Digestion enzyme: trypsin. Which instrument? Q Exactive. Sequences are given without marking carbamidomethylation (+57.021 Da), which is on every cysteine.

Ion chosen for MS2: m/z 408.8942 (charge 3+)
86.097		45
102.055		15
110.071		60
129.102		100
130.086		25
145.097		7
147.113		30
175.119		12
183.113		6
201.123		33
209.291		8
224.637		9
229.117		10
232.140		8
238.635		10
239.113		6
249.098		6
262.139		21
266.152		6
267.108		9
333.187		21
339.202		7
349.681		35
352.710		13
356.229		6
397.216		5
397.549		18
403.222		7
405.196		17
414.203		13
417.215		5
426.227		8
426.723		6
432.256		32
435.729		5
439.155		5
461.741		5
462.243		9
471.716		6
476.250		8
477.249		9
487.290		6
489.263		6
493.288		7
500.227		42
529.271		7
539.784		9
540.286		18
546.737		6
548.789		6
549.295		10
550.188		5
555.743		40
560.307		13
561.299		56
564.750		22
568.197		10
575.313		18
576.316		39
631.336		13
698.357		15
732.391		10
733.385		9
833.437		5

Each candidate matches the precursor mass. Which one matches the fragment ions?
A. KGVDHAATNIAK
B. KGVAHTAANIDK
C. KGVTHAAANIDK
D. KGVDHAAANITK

Answer: B

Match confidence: secure
What each peak is: Imm-L/I 86.097 | Imm-H 110.071 | y1-H2O 129.102 | y1-NH3 130.086 | y1 147.113 | b5-NH3++ 238.635 | y2 262.139 | b7++ 333.187 | b4-NH3 339.202 | b4 356.229 | parent-NH3+++ 403.222 | b9-NH3++ 417.215 | y8-H2O++ 426.227 | y8-NH3++ 426.723 | y9-H2O++ 461.741 | y4 489.263 | b5 493.288 | b11++ 539.784 | y11-NH3++ 540.286 | y11++ 548.789 | y5 560.307 | b6-H2O 576.316 | y6 631.336 | y7 732.391 | b9-NH3 833.437